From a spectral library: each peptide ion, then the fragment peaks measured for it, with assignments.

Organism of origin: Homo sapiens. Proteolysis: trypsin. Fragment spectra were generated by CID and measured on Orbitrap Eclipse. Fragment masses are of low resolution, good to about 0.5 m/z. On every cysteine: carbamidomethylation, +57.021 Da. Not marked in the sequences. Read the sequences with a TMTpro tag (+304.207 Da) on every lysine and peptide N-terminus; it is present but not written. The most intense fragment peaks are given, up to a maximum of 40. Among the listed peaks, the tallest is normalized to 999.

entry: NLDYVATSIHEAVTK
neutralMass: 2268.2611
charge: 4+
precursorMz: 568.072
MZ: [276.81, 405.89, 432.31, 446.48, 448.57, 451.44, 452.45, 455.47, 481.56, 491.02, 516.77, 532.42, 534.55, 535.97, 540.52, 541.57, 542.50, 551.43, 552.50, 553.54, 554.76, 559.30, 586.13, 595.02, 601.31, 607.28, 636.66, 645.66, 647.48, 651.59, 663.29, 672.22, 681.24, 684.50, 721.80, 730.77, 774.80, 810.40, 811.66, 859.88]
relInt: [250, 169, 79, 48, 51, 351, 43, 374, 83, 224, 61, 48, 62, 64, 128, 94, 43, 71, 496, 86, 38, 164, 55, 56, 41, 355, 138, 271, 183, 48, 48, 426, 486, 46, 119, 87, 147, 999, 97, 604]
assignment: ["y2++", "b4++", null, null, null, "y1+", "y1+ isotope", "b5++", null, "b6++", null, "b2+", "y2-H2O+", null, null, null, null, "y7++", "y2+", "y2+ isotope", null, null, null, "y8++", null, null, "y9-H2O++", "y9++", "b3+", "y3+", null, null, "y10++", null, null, "y11++", "b11++", "b4+ or b12++", null, "b13++"]
Confidence in the match: 0.99

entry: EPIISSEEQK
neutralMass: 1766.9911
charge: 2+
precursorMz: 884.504
MZ: [434.35, 451.32, 465.37, 467.30, 612.40, 644.46, 757.58, 837.53, 839.55, 844.14, 845.31, 852.38, 853.71, 858.07, 862.16, 862.82, 866.67, 924.70, 929.61, 1011.75, 1124.82, 1154.66, 1155.72, 1156.80, 1245.52, 1303.85, 1317.94, 1335.02, 1335.96, 1536.14, 1539.06, 1594.97, 1607.07, 1608.06, 1609.22, 1610.05, 1611.07, 1612.07, 1613.02, 1614.10]
relInt: [534, 109, 155, 78, 70, 214, 158, 79, 169, 110, 84, 96, 135, 111, 88, 151, 236, 95, 80, 292, 268, 100, 187, 274, 84, 176, 162, 999, 104, 74, 103, 67, 441, 568, 188, 78, 210, 306, 345, 261]
assignment: ["b1+", "y1+", null, null, null, "b3+", "b4+", "y4+", null, null, null, null, null, null, null, null, null, "y5+", null, "y6+", "y7+", null, null, null, null, null, "b9+ or y9-NH3+", "y9+", "y9+ isotope", null, null, null, null, null, null, null, null, null, null, null]
Confidence in the match: 0.99

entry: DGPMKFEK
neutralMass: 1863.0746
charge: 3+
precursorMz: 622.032
MZ: [230.34, 305.18, 420.34, 448.40, 451.40, 569.32, 580.49, 610.12, 613.00, 643.01, 694.56, 707.53, 716.49, 723.04, 723.98, 727.58, 780.64, 816.70, 818.10, 843.76, 844.88, 845.49, 846.34, 852.51, 853.45, 854.39, 855.36, 856.48, 866.40, 867.36, 868.33, 869.20, 969.71, 1285.00, 1288.94, 1544.11, 1550.05, 1552.16, 1554.14, 1556.13]
relInt: [32, 27, 238, 39, 93, 88, 66, 33, 30, 65, 33, 107, 29, 505, 32, 79, 75, 55, 155, 56, 48, 36, 59, 849, 492, 736, 999, 33, 31, 37, 43, 34, 23, 22, 24, 27, 31, 28, 24, 23]
assignment: [null, null, "b1+", null, "y1+", "b5++", null, null, null, "b6++", "y6++", "b7++", null, "y7++", null, "y3+", null, null, null, null, null, null, null, null, null, null, null, null, null, null, null, null, null, "b6+", null, null, null, null, null, null]
Confidence in the match: 0.98

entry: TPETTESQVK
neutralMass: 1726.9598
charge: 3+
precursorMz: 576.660
MZ: [216.22, 383.23, 399.95, 406.35, 408.72, 450.69, 451.44, 452.41, 473.35, 481.63, 482.32, 516.05, 516.78, 520.36, 525.88, 532.65, 547.29, 549.43, 550.51, 551.54, 554.90, 556.09, 559.35, 564.74, 565.60, 589.83, 590.44, 630.38, 632.47, 639.46, 668.36, 678.59, 715.30, 715.96, 716.92, 733.61, 765.79, 834.71, 963.65, 1050.57]
relInt: [19, 29, 29, 31, 63, 52, 889, 61, 310, 31, 193, 24, 120, 23, 186, 25, 29, 44, 246, 22, 47, 31, 23, 29, 26, 138, 34, 56, 48, 999, 25, 54, 20, 29, 39, 50, 29, 57, 56, 26]
assignment: [null, null, null, "b1+", null, null, "y1+", "y1+ isotope", "b6-H2O++", null, "b6++", null, "b7-H2O++", null, "b7++", null, null, null, "y2+", "y2+ isotope", null, null, null, null, null, "b8++", null, null, "b3+", "b9++", null, "y3+", null, null, null, "b4+", null, "b5+", "b6+", "b7+"]
Confidence in the match: 0.99